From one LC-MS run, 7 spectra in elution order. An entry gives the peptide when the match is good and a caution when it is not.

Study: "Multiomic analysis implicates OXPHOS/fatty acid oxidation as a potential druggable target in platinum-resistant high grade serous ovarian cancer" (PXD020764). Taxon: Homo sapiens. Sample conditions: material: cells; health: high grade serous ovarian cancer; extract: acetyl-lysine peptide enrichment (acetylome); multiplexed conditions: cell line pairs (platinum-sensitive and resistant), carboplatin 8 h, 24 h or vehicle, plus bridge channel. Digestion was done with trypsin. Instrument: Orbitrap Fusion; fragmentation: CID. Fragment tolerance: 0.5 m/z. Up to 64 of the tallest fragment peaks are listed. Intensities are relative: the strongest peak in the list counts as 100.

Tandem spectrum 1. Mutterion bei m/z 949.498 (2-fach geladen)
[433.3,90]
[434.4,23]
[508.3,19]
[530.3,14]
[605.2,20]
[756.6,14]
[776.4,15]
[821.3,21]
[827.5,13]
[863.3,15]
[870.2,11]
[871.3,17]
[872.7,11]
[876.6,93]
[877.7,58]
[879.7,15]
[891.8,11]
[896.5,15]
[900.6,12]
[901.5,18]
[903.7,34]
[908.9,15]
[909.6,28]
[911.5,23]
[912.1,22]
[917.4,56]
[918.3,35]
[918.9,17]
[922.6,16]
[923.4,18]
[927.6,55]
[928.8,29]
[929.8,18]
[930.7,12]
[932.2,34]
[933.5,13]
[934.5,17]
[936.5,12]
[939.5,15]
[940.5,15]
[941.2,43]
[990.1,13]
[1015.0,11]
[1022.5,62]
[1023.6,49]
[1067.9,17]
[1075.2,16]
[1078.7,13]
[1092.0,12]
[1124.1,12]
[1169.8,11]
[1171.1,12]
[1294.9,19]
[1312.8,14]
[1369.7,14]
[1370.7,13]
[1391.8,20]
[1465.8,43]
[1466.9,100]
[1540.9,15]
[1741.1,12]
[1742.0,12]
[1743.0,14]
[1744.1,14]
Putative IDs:
- (tmt)-EK(ac)GSFSDTGLGDGK(tmt) | high, 90%
Modifications: a TMT 6/10/11-plex tag on the N-terminus, acetylation on K2 and a TMT 6/10/11-plex tag on K14
Intensity explained: 34%
Protein: Thyroid hormone receptor-associated protein 3 (THRAP3, Q9Y2W1)
Protein positions: 374-387
Stretches of unproven order: E1-K2, S4-F5, S6-D7, T8-L10, G11-D12, G13-K14
Peak assignments: 433.3 y2+, 605.2 y4+, 876.6 y7+, 1078.7 y9+, 1312.8 y11+, 1369.7 y12+, 1022.5 b7+, 1465.8 b12+, 530.3 y3-H2O+, 940.5 precursor-H2O++, 434.4 y2+ isotope, 877.7 y7+ isotope, 1023.6 b7+ isotope, 1370.7 y12+ isotope

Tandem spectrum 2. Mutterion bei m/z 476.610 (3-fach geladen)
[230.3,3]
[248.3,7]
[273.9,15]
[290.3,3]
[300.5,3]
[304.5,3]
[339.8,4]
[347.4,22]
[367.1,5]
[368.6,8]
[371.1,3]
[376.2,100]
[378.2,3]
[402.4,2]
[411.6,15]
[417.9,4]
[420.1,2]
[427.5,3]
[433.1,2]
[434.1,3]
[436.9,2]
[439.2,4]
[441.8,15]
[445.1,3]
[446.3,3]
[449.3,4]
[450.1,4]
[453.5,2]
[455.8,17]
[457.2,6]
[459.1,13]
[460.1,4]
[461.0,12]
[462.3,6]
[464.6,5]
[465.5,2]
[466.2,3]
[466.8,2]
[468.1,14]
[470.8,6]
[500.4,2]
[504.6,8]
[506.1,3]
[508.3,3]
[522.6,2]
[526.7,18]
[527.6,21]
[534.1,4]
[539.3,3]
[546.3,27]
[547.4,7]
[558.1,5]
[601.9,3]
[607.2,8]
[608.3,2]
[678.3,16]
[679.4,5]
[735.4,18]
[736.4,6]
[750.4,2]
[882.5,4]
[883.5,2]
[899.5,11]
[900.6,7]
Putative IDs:
- (tmt)-MM(ox)VAGFK(ac)K(tmt) | high, 90%
- (tmt)-M(ox)MVAGFK(ac)K(tmt) | very low, 10%
Same sequence; the site is what is uncertain.
Modifications: a TMT 6/10/11-plex tag on the N-terminus, oxidation on M2, acetylation on K7 and a TMT 6/10/11-plex tag on K8
Intensity explained: 58%
Protein: Heterogeneous nuclear ribonucleoprotein U (HNRNPU, Q00839)
Protein positions: 537-544
Stretches of unproven order: M1-M2
Peak assignments for the leading candidate: 376.2 y1+, 546.3 y2+, 273.9 y2++, 347.4 y3++, 750.4 y4+, 411.6 y5++, 461.0 y6++, 508.3 b2+, 607.2 b3+, 678.3 b4+, 735.4 b5+, 368.6 b5++, 882.5 b6+, 441.8 b6++, 526.7 b7++, 547.4 y2+ isotope, 608.3 b3+ isotope, 679.4 b4+ isotope, 736.4 b5+ isotope, 883.5 b6+ isotope

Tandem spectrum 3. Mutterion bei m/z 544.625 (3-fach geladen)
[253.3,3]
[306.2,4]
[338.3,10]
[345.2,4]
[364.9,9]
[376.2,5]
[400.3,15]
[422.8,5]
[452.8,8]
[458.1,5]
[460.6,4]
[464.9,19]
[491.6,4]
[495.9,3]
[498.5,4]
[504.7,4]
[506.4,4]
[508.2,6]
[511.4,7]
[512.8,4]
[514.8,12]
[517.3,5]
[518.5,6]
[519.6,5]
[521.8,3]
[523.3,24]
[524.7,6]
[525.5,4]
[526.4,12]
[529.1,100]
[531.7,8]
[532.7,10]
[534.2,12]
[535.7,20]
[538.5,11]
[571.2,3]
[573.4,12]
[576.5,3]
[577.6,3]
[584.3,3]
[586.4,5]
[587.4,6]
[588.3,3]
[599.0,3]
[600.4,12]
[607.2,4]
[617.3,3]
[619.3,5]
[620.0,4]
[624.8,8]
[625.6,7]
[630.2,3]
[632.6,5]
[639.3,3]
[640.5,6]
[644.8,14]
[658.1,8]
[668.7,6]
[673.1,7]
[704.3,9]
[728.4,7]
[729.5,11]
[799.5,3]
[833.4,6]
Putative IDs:
- (tmt)-DAIAQAEMDLK(ac)R | very high, 99%
Modifications: a TMT 6/10/11-plex tag on the N-terminus and acetylation on K11
Intensity explained: 20%
Protein: Calcium uniporter protein, mitochondrial (MCU, Q8NE86)
Protein positions: 322-333
Stretches of unproven order: D1-A4, D9-K11
Peak assignments: 573.4 y4+, 704.3 y5+, 833.4 y6+, 600.4 b4+, 728.4 b5+, 364.9 b5++, 799.5 b6+, 400.3 b6++, 464.9 b7++, 729.5 b11++, 511.4 b3-H2O+

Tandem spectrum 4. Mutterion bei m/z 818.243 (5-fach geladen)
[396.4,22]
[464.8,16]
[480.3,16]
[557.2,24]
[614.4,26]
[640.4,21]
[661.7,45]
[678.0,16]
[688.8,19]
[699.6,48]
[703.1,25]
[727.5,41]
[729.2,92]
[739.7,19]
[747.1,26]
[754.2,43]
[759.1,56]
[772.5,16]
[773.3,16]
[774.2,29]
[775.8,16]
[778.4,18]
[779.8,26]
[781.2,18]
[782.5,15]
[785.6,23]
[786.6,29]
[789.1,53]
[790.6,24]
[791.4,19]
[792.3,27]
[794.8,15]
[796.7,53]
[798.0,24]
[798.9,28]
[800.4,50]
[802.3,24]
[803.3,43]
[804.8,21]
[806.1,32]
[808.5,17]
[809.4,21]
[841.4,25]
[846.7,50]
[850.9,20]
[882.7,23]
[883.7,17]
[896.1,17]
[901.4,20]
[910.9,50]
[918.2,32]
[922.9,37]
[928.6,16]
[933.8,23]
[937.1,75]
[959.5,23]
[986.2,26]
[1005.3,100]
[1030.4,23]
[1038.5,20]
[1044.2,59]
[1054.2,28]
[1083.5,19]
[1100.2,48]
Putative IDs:
- (tmt)-GGNVGINSFGFGGSNVHIILRPNTQPPPAPAPHATLPR | high, 90%
Modifications: a TMT 6/10/11-plex tag on the N-terminus
Intensity explained: 22%
Protein: Fatty acid synthase (FASN, P49327)
Protein positions: 385-422
Stretches of unproven order: G1-G5, F9-F11, G13-I19, L20-N23, T24-Q25, P26-A29, P30-A31, P32-R38
Peak assignments: 396.4 y7++, 959.5 y9+, 661.7 y13++, 678.0 y19+++, 918.2 y26+++, 937.1 y27+++, 614.4 b5+, 727.5 b6+, 841.4 b7+, 928.6 b8+, 846.7 b23+++, 922.9 b25+++, 557.2 b4+ or y5+

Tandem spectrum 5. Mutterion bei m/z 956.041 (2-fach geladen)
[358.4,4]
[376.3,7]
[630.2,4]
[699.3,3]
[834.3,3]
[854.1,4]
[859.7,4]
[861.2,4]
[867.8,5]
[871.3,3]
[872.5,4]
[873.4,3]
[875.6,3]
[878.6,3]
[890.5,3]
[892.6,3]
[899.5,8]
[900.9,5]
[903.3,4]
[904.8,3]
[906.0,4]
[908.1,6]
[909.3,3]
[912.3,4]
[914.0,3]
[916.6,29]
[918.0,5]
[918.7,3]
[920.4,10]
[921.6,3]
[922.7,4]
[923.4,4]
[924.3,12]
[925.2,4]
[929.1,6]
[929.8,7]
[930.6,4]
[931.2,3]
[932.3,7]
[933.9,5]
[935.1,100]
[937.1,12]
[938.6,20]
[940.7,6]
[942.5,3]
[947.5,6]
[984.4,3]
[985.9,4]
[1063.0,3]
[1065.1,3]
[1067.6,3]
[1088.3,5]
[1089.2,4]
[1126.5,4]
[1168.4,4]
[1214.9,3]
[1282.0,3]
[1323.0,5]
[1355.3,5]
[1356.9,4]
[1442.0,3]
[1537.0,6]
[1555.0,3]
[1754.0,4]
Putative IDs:
- (tmt)-QLGGLYINFNADK(tmt) | moderate, 70%
Peak assignments: 937.1 y6+, 861.2 b6+, 1088.3 b8+, 920.4 y6-NH3+, 1089.2 b8+ isotope

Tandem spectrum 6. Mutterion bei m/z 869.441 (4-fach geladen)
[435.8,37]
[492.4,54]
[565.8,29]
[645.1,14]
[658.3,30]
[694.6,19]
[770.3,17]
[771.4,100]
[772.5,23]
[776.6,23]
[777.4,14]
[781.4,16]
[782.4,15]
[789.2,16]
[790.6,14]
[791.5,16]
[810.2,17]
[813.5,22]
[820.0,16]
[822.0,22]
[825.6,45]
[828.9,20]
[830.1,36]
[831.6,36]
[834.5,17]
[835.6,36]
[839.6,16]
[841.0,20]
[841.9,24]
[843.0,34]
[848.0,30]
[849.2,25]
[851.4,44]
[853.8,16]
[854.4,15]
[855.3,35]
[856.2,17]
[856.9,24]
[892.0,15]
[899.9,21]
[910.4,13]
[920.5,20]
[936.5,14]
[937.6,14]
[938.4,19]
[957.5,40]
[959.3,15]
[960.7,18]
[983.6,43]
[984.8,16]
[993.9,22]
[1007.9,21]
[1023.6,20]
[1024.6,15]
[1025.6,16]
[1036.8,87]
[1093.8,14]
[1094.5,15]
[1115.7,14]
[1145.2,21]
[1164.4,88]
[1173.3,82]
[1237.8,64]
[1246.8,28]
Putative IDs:
- (tmt)-DEIALVLFGTDGTDNPLSGGDQYQNITVHR | high, 90%
Modifications: a TMT 6/10/11-plex tag on the N-terminus
Intensity explained: 33%
Protein: X-ray repair cross-complementing protein 5 (XRCC5, P13010)
Protein positions: 52-81
Stretches of unproven order: D1-A4, V6-L7, G9-D11, P16-S18, G19-R30
Peak assignments: 694.6 y12++, 843.0 y15++, 899.9 y16++, 957.5 y17++, 1007.9 y18++, 1036.8 y19++, 1173.3 y22++, 1246.8 y23++, 831.6 y23+++, 658.3 b4+, 771.4 b5+, 983.6 b7+, 772.5 b5+ isotope, 984.8 b7+ isotope

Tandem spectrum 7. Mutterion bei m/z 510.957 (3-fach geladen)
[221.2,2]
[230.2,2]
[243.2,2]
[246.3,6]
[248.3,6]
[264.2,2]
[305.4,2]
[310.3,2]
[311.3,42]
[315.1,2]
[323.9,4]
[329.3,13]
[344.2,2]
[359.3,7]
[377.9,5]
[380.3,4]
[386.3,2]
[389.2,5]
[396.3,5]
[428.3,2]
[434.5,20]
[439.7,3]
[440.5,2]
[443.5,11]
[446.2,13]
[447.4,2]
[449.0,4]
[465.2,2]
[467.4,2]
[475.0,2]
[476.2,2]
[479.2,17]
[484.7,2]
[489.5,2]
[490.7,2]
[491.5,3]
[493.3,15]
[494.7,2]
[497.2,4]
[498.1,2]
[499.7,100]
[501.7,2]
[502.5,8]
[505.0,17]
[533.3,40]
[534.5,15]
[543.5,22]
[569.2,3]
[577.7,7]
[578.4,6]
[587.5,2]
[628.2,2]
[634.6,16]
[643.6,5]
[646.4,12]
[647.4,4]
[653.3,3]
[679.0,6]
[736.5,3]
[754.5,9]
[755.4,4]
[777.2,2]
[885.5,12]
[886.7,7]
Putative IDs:
- (tmt)-YIFTMLSSLAR | very high, 99%
Modifications: a TMT 6/10/11-plex tag on the N-terminus
Intensity explained: 60%
Protein: DNA topoisomerase 2-alpha (TOP2A, P11388)
Protein positions: 805-815
Stretches of unproven order: Y1-F3
Peak assignments: 246.3 y2+, 359.3 y3+, 446.2 y4+, 533.3 y5+, 646.4 y6+, 323.9 y6++, 389.2 y7++, 439.7 y8++, 754.5 b4+, 885.5 b5+, 443.5 b5++, 499.7 b6++, 543.5 b7++, 679.0 b10++, 736.5 b4-H2O+, 434.5 b5-H2O++, 634.6 b9-H2O++, 447.4 y4+ isotope, 534.5 y5+ isotope, 647.4 y6+ isotope, 755.4 b4+ isotope, 886.7 b5+ isotope